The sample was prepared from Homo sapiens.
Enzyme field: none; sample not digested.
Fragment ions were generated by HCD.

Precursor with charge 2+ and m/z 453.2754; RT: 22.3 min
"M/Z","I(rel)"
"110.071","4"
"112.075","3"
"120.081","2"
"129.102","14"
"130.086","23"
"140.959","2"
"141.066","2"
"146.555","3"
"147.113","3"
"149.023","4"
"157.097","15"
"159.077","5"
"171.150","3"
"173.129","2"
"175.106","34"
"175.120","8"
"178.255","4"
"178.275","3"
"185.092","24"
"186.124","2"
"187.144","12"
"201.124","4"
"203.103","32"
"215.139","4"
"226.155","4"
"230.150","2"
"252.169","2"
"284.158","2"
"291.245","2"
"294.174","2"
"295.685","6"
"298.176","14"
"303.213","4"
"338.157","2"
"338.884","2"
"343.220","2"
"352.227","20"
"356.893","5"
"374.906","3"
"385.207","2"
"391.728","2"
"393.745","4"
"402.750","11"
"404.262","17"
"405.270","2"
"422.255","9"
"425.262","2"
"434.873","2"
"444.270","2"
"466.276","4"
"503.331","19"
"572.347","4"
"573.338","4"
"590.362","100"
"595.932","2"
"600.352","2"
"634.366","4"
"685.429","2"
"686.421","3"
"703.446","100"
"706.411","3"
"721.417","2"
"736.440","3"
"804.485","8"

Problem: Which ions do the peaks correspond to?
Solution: 175.120 is y1; 303.213 is y2; 404.262 is y3; 503.331 is y4; 252.169 is y4(2+); 590.362 is y5; 295.685 is y5(2+); 703.446 is y6; 352.227 is y6(2+); 402.750 is y7(2+); 203.103 is b2; 572.347 is y5-H2O; 573.338 is y5-NH3; 685.429 is y6-H2O; 686.421 is y6-NH3; 343.220 is y6-H2O(2+); 393.745 is y7-H2O(2+); 185.092 is b2-H2O; 298.176 is b3-H2O; 385.207 is b4-H2O; 175.106 is a2; 444.270 is parent-H2O(2+); 173.129 is int. LS-CO; 187.144 is int. TL-CO; 201.124 is int. LS; 215.139 is int. TL; 230.150 is int. TK

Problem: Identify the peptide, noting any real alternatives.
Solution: TTLSVTKR (prob. 99%)

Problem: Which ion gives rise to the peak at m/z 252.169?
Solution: Ion y4(2+) is the peak at m/z 252.169: the last 4 residues (VTKR), charge 2+.

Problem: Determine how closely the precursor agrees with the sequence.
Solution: theoretical_mz=453.2744; error=+2.3 ppm.